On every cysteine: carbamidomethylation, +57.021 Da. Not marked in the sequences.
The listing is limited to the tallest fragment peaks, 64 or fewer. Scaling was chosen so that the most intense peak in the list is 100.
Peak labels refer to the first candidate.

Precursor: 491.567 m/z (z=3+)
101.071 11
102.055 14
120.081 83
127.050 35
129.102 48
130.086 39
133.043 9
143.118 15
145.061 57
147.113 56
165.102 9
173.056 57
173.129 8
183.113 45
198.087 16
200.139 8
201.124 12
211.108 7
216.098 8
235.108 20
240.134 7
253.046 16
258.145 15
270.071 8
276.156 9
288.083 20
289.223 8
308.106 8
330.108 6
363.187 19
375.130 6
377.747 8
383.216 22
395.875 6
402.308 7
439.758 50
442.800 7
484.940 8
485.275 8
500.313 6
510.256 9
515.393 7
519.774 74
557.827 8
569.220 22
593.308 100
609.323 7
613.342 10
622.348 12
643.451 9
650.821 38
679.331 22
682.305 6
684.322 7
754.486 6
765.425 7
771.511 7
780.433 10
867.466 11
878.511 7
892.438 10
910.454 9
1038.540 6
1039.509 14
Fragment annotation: 147.113 (y1 +K), 276.156 (y2 +E), 363.187 (y3 +S), 510.256 (y4 +F), 609.323 (y5 +V), 765.425 (y6 +R), 383.216 (y6^2), 878.511 (y7 +I), 439.758 (y7^2), 1038.540 (y8 +C), 519.774 (y8^2), 593.308 (y9^2 +F), 395.875 (y9^3), 650.821 (y10^2 +D), 679.331 (y11^2 +G), 173.056 (b2 +DG), 288.083 (b3 +D), 129.102 (y1-H2O), 130.086 (y1-NH3), 258.145 (y2-H2O), 270.071 (b3-H2O), 145.061 (a2), 235.108 (FS internal), 308.106 (FC internal), 102.055 (Imm-E), 120.081 (Imm-F), 133.043 (Imm-C(cam))
ID: DGDFCIRVFSEK
ID confidence: almost certain
Other possibilities: -
Formula: C64H97N17O21S
From protein: Calpain-2 catalytic subunit (CAPN2, P17655)
Species: Homo sapiens
Observed mass: 1471.679 Da

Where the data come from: The sample is from Homo sapiens. Digestion was done with trypsin. Fragmentation by HCD.